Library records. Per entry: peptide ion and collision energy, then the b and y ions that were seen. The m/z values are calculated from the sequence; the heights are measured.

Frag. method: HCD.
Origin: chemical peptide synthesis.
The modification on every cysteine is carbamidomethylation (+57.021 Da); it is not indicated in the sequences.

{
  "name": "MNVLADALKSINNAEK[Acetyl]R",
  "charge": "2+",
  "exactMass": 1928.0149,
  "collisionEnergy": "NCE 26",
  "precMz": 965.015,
  "peaks": [[175.119, 10, "y1"], [246.091, 12, "b2"], [345.159, 41, "b3"], [345.224, 33, "y2"], [529.280, 10, "b5"], [644.307, 11, "b6"], [736.397, 13, "y13^2"], [773.390, 37, "y6"], [792.939, 18, "y14^2"], [828.428, 14, "b8"], [842.473, 13, "y15^2"], [973.506, 100, "y8"], [1043.555, 13, "b10"], [1101.601, 73, "y9"], [1214.685, 30, "y10"], [1285.722, 19, "y11"], [1400.749, 43, "y12"], [1471.786, 18, "y13"]]
}

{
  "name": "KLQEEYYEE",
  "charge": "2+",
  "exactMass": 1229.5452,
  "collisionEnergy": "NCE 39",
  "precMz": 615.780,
  "peaks": [[148.060, 100, "y1"], [242.186, 9, "b2"], [277.103, 7, "y2"], [370.245, 11, "b3"], [499.287, 7, "b4"], [628.330, 25, "b5"], [791.393, 32, "b6"], [954.457, 7, "b7"]]
}

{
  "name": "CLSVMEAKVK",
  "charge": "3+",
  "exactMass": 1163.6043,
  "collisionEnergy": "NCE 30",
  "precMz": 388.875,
  "peaks": [[147.113, 49, "y1"], [223.160, 18, "y4^2"], [246.181, 28, "y2"], [274.122, 33, "b2"], [353.202, 25, "y6^2"], [361.154, 34, "b3"], [374.276, 26, "y3"], [445.313, 58, "y4"], [446.252, 15, "y8^2"], [460.222, 11, "b4"], [574.356, 85, "y5"], [705.396, 100, "y6"], [804.465, 8, "y7"]]
}

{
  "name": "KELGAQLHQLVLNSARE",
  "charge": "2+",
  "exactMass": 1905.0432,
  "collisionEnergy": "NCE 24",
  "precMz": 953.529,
  "peaks": [[304.162, 7, "y2"], [371.229, 7, "b3"], [375.199, 6, "y3"], [462.231, 16, "y4"], [499.287, 14, "b5"], [576.274, 30, "y5"], [627.346, 17, "b6"], [689.358, 45, "y6"], [739.907, 10, "y13^2"], [740.430, 45, "b7"], [768.418, 25, "y14^2"], [788.426, 37, "y7"], [824.960, 100, "y15^2"], [877.489, 31, "b8"], [880.002, 43, "b16^2"], [889.481, 77, "y16^2"], [901.510, 29, "y8"], [1005.548, 18, "b9"], [1029.569, 37, "y9"], [1118.632, 16, "b10"], [1166.628, 52, "y10"], [1217.700, 22, "b11"], [1279.712, 17, "y11"], [1330.784, 6, "b12"], [1407.770, 11, "y12"]]
}

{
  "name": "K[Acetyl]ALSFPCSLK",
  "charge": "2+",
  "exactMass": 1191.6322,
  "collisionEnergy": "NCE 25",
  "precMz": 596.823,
  "peaks": [[147.113, 5, "y1"], [242.150, 84, "b2"], [260.197, 3, "y2"], [347.229, 5, "y3"], [355.234, 55, "b3"], [442.266, 12, "b4"], [476.252, 4, "y8^2"], [507.260, 3, "y4"], [589.334, 9, "b5"], [604.312, 55, "y5"], [751.381, 31, "y6"], [838.413, 77, "y7"], [846.418, 1, "b7"], [951.497, 100, "y8"], [1022.534, 20, "y9"], [1046.534, 1, "b9"]]
}

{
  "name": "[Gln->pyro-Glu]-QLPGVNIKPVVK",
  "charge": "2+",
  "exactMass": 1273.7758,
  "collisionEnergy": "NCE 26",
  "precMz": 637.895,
  "peaks": [[147.113, 7, "y1"], [246.181, 4, "y2"], [322.176, 2, "b3"], [379.198, 4, "b4"], [399.266, 2, "y7^2"], [442.302, 10, "y4"], [448.800, 2, "y8^2"], [477.311, 1, "y9^2"], [478.266, 4, "b5"], [525.837, 100, "y10^2"], [570.397, 6, "y5"], [592.309, 2, "b6"], [683.481, 3, "y6"], [705.393, 3, "b7"], [797.524, 11, "y7"], [953.614, 2, "y9"], [1029.609, 1, "b10"], [1128.678, 1, "b11"]]
}

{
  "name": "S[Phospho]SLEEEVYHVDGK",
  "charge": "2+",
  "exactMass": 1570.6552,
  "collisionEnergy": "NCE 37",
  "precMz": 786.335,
  "peaks": [[147.113, 17, "y1"], [204.134, 75, "y2"], [255.038, 16, "b2"], [319.161, 71, "y3"], [359.680, 4, "y6^2"], [368.122, 30, "b3"], [418.230, 56, "y4"], [555.289, 100, "y5"], [718.352, 72, "y6"], [817.420, 34, "y7"], [946.463, 33, "y8"], [1075.505, 49, "y9"], [1204.548, 57, "y10"]]
}

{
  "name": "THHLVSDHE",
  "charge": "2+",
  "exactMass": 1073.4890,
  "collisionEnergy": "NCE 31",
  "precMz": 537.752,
  "peaks": [[239.114, 100, "b2"], [285.119, 16, "y2"], [376.173, 34, "b3"], [400.146, 8, "y3"], [418.698, 42, "y7^2"], [464.225, 14, "b8^2"], [487.178, 15, "y4"], [487.228, 17, "y8^2"], [489.257, 9, "b4"], [586.247, 27, "y5"], [588.325, 9, "b5"], [699.331, 37, "y6"], [790.384, 17, "b7"], [836.390, 96, "y7"]]
}

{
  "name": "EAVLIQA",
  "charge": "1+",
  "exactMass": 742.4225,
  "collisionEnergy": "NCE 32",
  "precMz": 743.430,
  "peaks": [[201.087, 39, "b2"], [218.114, 21, "y2"], [300.155, 100, "b3"], [331.198, 11, "y3"], [413.239, 59, "b4"], [444.282, 1, "y4"], [526.324, 8, "b5"]]
}

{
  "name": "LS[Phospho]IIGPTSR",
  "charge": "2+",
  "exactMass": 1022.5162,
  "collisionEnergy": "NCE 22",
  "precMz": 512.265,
  "peaks": [[175.119, 2, "y1"], [262.151, 2, "y2"], [281.090, 11, "b2"], [315.682, 2, "y6^2"], [372.224, 3, "y7^2"], [394.174, 7, "b3"], [460.251, 26, "y4"], [507.258, 14, "b4"], [517.273, 100, "y5"], [564.279, 2, "b5"], [630.357, 43, "y6"], [743.441, 14, "y7"], [910.439, 8, "y8"]]
}

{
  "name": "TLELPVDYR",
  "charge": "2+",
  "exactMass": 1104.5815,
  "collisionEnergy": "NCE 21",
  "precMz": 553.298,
  "peaks": [[215.139, 51, "b2"], [325.169, 7, "y5^2"], [338.182, 7, "y2"], [344.182, 47, "b3"], [381.711, 3, "y6^2"], [446.232, 4, "y7^2"], [453.209, 2, "y3"], [457.266, 30, "b4"], [502.774, 3, "y8^2"], [552.278, 2, "y4"], [649.330, 100, "y5"], [762.414, 28, "y6"], [768.414, 2, "b7"], [891.457, 78, "y7"]]
}

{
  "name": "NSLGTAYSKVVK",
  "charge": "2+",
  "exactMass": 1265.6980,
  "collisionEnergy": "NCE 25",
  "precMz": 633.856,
  "peaks": [[147.113, 13, "y1"], [202.082, 30, "b2"], [246.181, 9, "y2"], [315.166, 30, "b3"], [372.188, 9, "b4"], [476.777, 9, "y9^2"], [533.319, 39, "y10^2"], [560.377, 9, "y5"], [576.835, 22, "y11^2"], [723.440, 17, "y6"], [794.477, 22, "y7"], [895.525, 22, "y8"], [952.546, 100, "y9"], [1021.531, 9, "b10"], [1065.630, 22, "y10"], [1120.600, 13, "b11"]]
}